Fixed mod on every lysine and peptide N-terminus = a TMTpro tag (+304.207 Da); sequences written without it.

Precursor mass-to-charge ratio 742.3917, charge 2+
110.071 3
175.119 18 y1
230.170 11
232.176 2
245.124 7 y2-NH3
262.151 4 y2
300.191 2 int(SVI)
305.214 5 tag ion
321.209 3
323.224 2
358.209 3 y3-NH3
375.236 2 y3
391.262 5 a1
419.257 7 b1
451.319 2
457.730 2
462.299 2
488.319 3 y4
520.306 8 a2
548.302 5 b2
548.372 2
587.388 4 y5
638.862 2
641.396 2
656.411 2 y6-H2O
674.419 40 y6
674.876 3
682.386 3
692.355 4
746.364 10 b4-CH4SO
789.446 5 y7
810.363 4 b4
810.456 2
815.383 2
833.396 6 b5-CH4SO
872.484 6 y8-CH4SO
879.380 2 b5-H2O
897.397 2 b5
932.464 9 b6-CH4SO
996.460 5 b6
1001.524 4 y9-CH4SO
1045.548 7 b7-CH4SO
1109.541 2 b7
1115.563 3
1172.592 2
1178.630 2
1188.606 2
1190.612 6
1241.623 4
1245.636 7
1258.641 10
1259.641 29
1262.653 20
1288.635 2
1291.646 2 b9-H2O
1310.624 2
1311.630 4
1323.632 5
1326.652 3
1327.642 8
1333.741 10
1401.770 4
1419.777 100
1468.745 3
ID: NEM[Oxidation]DSVIISR (confidence 0.99)
PTMs: oxidation on M3
Intensity explained: 40%
Backbone bonds with an ion: 9 of 9
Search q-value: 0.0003
Organism: Mus musculus
Observed mass: 1482.769 Da
Stretches of unproven order: none

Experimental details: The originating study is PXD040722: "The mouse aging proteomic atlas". Taxonomy: Mus musculus. Conditions of this sample: strain: C57BL/6J; genotype: wild type; mixed in run: ages 6, 15, 24 and 30 months. The enzyme used for digestion was trypsin. What were the spectra measured on? Orbitrap Fusion Lumos.